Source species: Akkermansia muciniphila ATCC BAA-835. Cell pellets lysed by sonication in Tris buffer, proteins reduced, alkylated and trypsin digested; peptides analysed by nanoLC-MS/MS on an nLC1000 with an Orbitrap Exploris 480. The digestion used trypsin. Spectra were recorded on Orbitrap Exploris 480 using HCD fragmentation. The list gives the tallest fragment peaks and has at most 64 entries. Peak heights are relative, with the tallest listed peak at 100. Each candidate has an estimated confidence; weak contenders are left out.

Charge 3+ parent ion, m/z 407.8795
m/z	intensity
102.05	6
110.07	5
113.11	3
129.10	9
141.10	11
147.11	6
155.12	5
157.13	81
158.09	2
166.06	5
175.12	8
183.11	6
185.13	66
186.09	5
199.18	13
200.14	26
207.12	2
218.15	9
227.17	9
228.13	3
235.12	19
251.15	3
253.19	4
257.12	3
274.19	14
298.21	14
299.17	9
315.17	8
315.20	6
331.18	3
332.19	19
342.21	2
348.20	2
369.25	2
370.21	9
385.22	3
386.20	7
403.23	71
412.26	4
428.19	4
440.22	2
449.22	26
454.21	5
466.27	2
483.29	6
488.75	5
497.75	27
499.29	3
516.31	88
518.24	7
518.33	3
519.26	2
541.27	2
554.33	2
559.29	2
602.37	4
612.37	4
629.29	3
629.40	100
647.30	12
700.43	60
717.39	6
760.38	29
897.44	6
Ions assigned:
m/z 175.12: y1 +R
m/z 274.19: y2 +V
m/z 403.23: y3 +E
m/z 647.30: y5 +ED
m/z 760.38: y6 +L
m/z 897.44: y7 +H
m/z 449.22: y7++
m/z 497.75: y8++ +P
m/z 228.13: b2 +NL
m/z 158.09: y1-NH3
m/z 385.22: y3-H2O
m/z 386.20: y3-NH3
m/z 629.29: y5-H2O
m/z 440.22: y7-H2O++
m/z 488.75: y8-H2O++
m/z 200.14: a2
m/z 348.20: int LPH
m/z 102.05: immonium E
m/z 110.07: immonium H
Assignment: NLPHLEDEVR
Confidence in the match: 0.99
Modified residues: none | Monoisotopic mass: 1220.6149 Da | Error: +1.4 ppm | Explained intensity: 29% | Bond coverage: 7 of 9 | From protein: 2-alkenal reductase (Amuc_0669, B2UPX1) | Protein positions: 148-157 | Precursor neutral mass: 1220.617 Da
Probably co-isolated: LAILANAK [z=2] - y1 147.11, b2 185.13, y2 218.15, b3 298.21, y3 332.19, y5 516.31, y6 629.40, y7 700.43